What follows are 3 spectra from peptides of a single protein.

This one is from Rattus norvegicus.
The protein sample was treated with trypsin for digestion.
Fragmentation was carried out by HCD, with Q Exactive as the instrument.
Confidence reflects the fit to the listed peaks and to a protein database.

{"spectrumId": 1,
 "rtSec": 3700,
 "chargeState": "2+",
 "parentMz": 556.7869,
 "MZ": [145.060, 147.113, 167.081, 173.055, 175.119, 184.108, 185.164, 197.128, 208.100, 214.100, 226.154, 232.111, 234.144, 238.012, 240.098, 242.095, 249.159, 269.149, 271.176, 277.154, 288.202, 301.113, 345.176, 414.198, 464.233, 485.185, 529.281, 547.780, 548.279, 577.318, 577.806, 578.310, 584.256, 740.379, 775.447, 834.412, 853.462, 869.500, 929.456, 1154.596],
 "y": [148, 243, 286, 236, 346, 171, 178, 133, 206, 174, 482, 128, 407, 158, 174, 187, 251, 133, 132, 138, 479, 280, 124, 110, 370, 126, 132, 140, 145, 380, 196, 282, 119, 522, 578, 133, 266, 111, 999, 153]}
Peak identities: 147.113 -> y1 | 234.144 -> y2 | 464.233 -> y4 | 577.318 -> y5 | 740.379 -> y6 | 853.462 -> y7 | 345.176 -> y3-H2O | 242.095 -> b2-H2O | 232.111 -> a2 | 547.780 -> precursor-H2O(2+) | 548.279 -> precursor-H2O(2+)+i
Call: QMIYLTESK [almost certain]

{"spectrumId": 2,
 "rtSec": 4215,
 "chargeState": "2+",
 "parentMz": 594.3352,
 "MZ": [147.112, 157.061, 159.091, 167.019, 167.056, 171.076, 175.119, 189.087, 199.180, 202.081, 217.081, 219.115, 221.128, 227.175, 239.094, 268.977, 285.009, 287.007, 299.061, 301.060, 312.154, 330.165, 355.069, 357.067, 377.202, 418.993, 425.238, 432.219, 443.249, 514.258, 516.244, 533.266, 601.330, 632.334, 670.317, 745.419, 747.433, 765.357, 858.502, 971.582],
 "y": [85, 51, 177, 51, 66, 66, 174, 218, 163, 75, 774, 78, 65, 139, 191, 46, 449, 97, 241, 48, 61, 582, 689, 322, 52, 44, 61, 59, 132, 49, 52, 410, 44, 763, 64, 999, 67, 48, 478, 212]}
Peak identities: 175.119 -> y1 | 432.219 -> y3 | 533.266 -> y4 | 632.334 -> y5 | 745.419 -> y6 | 858.502 -> y7 | 971.582 -> y8 | 217.081 -> b2 | 330.165 -> b3 | 443.249 -> b4 | 516.244 -> y4-NH3 | 312.154 -> b3-H2O | 425.238 -> b4-H2O | 189.087 -> a2 | 199.180 -> LL-CO internal | 227.175 -> LL internal
Call: SELLLVTQER [almost certain]

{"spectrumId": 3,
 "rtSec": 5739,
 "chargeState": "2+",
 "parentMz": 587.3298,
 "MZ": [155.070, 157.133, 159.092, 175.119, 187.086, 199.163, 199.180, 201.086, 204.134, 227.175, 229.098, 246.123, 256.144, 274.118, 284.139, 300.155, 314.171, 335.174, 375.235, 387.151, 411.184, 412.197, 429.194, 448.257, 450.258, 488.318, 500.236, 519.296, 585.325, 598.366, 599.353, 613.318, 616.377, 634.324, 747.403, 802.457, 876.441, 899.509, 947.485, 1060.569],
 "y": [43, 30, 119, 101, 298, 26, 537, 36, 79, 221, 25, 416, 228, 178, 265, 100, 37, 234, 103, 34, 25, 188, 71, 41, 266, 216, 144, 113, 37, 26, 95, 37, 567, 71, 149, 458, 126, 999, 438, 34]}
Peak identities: 204.134 -> y2 | 335.174 -> y3 | 448.257 -> y4 | 519.296 -> y5 | 634.324 -> y6 | 747.403 -> y7 | 876.441 -> y8 | 947.485 -> y9 | 1060.569 -> y10 | 227.175 -> b2 | 199.180 -> a2 | 300.155 -> LDA internal | 314.171 -> LAE internal | 429.194 -> AELD internal
Call: LLAELDAIMGK [almost certain]

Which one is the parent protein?
MORC family CW-type zinc finger 3 (Morc3, A0A096MIX0).

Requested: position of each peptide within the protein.
QMIYLTESK (155-163), LLAELDAIMGK (181-191), SELLLVTQER (703-712).

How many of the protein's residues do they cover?
Coverage: 30 of 941 residues, 3%.